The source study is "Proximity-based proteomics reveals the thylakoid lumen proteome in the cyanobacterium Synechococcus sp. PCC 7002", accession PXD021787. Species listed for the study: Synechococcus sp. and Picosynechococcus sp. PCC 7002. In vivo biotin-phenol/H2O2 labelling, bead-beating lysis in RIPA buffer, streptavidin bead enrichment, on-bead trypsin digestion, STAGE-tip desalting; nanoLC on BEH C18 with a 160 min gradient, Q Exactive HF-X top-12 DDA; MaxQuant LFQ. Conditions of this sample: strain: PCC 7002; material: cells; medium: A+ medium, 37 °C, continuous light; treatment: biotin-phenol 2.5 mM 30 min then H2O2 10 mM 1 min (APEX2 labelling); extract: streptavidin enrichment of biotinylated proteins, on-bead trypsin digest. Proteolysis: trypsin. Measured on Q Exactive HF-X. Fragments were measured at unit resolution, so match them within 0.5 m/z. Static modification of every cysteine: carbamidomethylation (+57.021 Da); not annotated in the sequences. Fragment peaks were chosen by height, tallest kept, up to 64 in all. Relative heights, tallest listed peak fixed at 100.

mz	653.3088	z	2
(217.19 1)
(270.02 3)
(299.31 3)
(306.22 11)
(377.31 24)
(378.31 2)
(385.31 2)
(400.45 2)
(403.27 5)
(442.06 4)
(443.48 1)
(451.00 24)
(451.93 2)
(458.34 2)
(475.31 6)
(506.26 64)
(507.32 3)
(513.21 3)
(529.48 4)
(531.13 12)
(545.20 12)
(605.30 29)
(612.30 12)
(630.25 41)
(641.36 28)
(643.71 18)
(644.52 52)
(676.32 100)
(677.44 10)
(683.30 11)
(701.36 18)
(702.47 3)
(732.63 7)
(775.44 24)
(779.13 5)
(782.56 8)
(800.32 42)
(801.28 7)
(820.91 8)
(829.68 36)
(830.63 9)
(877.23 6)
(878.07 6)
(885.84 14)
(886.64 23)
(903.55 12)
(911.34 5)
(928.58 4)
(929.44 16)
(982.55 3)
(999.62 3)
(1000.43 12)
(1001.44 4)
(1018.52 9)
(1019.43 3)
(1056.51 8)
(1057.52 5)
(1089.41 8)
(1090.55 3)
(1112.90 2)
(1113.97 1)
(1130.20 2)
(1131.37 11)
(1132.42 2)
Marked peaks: 306.22 -> y2 +MR | 377.31 -> y3 +A | 506.26 -> y4 +E | 605.30 -> y5 +V | 676.32 -> y6 +A | 775.44 -> y7 +V | 903.55 -> y8 +Q | 1018.52 -> y9 +D | 1089.41 -> y10 +A | 545.20 -> y10++ | 403.27 -> b4 | 531.13 -> b5 +Q | 630.25 -> b6 +V | 701.36 -> b7 +A | 800.32 -> b8 +V | 929.44 -> b9 +E | 1000.43 -> b10 +A | 1131.37 -> b11 +M | 270.02 -> b3-H2O | 513.21 -> b5-H2O | 612.30 -> b6-H2O | 683.30 -> b7-H2O | 911.34 -> b9-H2O | 982.55 -> b10-H2O | 644.52 -> precursor-H2O++ | 378.31 -> y3 iso1 | 507.32 -> y4 iso1 | 677.44 -> y6 iso1 | 702.47 -> b7 iso1 | 801.28 -> b8 iso1 | 1019.43 -> y9 iso1 | 1090.55 -> y10 iso1 | 1132.42 -> b11 iso1
ID: DTADQVAVEAMR (almost certain, 99%)
Elemental formula: C52H88N16O21S; Monoisotopic mass: 1304.6031 Da; Share of listed intensity explained: 70%; Backbone bonds with an ion: 10 of 11; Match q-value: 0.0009; From protein: D-fructose 1,6-bisphosphatase class 2/sedoheptulose 1,7-bisphosphatase (SYNPCC7002_A1301, B1XLK5); Residues: 30-41; Order not shown by the fragments: D1-T2